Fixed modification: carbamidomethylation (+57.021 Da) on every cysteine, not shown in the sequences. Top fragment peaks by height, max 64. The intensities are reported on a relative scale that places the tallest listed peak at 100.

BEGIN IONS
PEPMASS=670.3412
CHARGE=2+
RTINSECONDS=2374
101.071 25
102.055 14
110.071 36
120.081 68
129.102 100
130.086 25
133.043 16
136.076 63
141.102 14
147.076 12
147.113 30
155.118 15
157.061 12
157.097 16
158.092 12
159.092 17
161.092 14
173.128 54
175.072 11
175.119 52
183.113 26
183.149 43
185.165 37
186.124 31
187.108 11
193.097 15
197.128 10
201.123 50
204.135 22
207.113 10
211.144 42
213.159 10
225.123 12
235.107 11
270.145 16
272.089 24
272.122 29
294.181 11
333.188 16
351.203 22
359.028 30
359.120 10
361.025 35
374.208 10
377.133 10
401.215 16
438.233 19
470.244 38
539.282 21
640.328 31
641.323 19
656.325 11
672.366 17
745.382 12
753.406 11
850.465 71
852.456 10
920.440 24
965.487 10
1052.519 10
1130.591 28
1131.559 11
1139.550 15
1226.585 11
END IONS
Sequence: LSSSDPLTTSFGK, 99%
Modified residues: none | Elemental formula: C58H94N14O22 | Calculated mass: 1338.6667 Da | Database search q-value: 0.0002 | From protein: Vitellogenin domain-containing protein (RRG08_041073, A0AAE0Y851) | Measured neutral mass: 1338.668 Da | Order not fixed by the main ion series: none
Marked peaks: imm F = 120.08, y_1-H2O = 129.10, y_1-NH3 = 130.09, y_1 = 147.11, a_2 = 173.13, b_2-H2O = 183.11, y_2-H2O = 186.12, y_2-NH3 = 187.11, b_2 = 201.12, y_2 = 204.14, b_3-H2O = 270.15, y_3 = 351.20, y_4 = 438.23, y_5 = 539.28, y_6 = 640.33, y_7 = 753.41, y_8 = 850.47, y_9 = 965.49, y_10 = 1052.52, y_11 = 1139.55, y_12 = 1226.59

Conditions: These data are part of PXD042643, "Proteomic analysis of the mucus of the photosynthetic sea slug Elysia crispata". The sample was taken from Elysia crispata. The sample: material: mucus; time: adult. Digested with trypsin. The fragmentation method was HCD, and the measurements were made on Q Exactive.